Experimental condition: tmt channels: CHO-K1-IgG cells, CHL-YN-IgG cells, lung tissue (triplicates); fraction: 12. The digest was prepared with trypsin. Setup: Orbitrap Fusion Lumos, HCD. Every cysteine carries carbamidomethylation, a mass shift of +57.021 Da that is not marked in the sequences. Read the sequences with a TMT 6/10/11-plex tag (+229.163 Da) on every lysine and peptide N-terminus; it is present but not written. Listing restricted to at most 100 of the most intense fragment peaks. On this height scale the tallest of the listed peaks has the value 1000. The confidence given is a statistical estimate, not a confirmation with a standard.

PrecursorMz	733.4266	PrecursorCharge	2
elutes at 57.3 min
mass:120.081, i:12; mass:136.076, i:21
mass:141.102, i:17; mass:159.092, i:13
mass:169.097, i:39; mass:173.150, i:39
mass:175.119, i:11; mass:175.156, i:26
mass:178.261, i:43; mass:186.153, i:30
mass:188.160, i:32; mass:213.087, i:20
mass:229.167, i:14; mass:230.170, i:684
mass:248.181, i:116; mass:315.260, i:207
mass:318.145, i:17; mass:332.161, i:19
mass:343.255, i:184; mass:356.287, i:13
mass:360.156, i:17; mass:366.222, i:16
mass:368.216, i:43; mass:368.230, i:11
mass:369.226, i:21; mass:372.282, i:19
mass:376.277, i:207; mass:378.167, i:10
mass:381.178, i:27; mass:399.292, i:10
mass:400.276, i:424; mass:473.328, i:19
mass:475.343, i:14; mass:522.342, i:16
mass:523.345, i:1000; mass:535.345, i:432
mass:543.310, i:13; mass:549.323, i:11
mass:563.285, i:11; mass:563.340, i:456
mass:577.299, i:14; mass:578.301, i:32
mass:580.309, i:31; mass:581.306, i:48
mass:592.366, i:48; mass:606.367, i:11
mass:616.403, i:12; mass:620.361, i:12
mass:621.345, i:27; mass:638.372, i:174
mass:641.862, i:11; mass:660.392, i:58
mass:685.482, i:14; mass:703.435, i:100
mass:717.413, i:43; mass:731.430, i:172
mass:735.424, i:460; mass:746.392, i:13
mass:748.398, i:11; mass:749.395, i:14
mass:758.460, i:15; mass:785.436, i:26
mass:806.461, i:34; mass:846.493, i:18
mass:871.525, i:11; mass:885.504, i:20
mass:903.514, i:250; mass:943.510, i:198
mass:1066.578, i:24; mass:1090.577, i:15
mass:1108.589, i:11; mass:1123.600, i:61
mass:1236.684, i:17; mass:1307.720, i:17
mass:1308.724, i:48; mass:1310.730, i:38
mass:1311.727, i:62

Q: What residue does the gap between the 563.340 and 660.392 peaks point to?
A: The residue mass of proline (P) is 97.053, which matches the gap of 97.052.

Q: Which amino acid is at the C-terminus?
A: Lysine (K)

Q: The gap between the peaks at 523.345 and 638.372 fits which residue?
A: A residue mass of 115.027, that of asparagine (N) with deamidation, matches the observed gap of 115.027.

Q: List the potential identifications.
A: IGYPAPN(deam)FK
How sure: very high
Close rivals: n/a

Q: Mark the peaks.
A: 523.345 (y2+), 230.170 (tag ion), 735.424 (y4+), 563.340 (b3+), 535.345 (a3+), 400.276 (b2+), 903.514 (y6+), 376.277 (y1+), 315.260 (a1+), 943.510 (b7+), 343.255 (b1+), 638.372 (y3+), 731.430 (b5+), 703.435 (a5+), 1123.600 (y8+), 660.392 (b4+), 717.413 (y4-H2O+), 368.216 (y4++), 169.097 (internal PA), 806.461 (y5+), 621.345 (y3-NH3+), 381.178 (internal PAPN(deam)), 1066.578 (y7+), 136.076 (immonium Y), 213.087 (internal PN(deam)), 332.161 (internal YPA), 372.282 (a2+), 318.145 (internal GYP), 141.102 (internal PA-CO), 360.156 (internal PN(deam)F), 1090.577 (b8+), 620.361 (y3-H2O+), 120.081 (immonium F)

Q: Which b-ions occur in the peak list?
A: b1, b2, b3, b4, b5, b7 and b8.

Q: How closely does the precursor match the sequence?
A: Theory gives m/z 733.4264; the error is then +0.3 ppm.

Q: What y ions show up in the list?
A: y1, y2, y3, y4, y5, y6, y7 and y8.

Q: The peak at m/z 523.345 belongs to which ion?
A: At m/z 523.345: y2+, corresponding to the last 2 residues (FK), charge 1+.